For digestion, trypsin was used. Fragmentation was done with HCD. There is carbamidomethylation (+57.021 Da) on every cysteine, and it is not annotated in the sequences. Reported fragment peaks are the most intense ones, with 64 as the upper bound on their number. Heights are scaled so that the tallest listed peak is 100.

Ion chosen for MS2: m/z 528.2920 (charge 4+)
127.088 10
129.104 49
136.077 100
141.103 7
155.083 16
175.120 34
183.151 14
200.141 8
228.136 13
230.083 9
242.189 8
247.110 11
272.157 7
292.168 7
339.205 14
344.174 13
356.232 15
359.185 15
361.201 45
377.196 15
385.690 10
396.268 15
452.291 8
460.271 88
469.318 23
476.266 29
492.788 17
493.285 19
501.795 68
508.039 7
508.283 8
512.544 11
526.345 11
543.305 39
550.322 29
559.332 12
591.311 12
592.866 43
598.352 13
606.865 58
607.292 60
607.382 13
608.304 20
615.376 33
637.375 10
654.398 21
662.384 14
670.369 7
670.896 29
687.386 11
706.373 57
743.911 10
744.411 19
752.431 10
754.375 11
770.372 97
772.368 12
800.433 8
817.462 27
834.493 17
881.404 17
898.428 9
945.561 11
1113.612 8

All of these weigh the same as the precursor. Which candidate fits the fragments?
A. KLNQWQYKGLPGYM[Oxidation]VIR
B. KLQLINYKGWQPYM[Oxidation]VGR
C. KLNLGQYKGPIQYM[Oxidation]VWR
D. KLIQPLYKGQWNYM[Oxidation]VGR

Answer C: KLNLGQYKGPIQYM[Oxidation]VWR. Matches among the b and y ions: 5 for A, 2 for B, 18 for C and 2 for D.

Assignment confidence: 99%
Matched peaks: 175.120 y1; 361.201 y2; 460.271 y3; 770.372 y5; 385.690 y5^2; 898.428 y6; 242.189 b2; 356.232 b3; 469.318 b4; 526.345 b5; 654.398 b6; 817.462 b7; 945.561 b8; 501.795 b9^2; 550.322 b10^2; 606.865 b11^2; 670.896 b12^2; 752.431 b13^2; 344.174 y2-17; 543.305 y4-64; 706.373 y5-64; 881.404 y6-17; 339.205 b3-17; 452.291 b4-17; 637.375 b6-17; 800.433 b7-17; 492.788 b9-18^2; 493.285 b9-17^2; 598.352 b11-17^2; 662.384 b12-17^2; 743.911 b13-17^2; 127.088 int GP-28; 155.083 int GP; 200.141 int LN-28; 228.136 int LN; 292.168 int YK; 136.077 imm. Y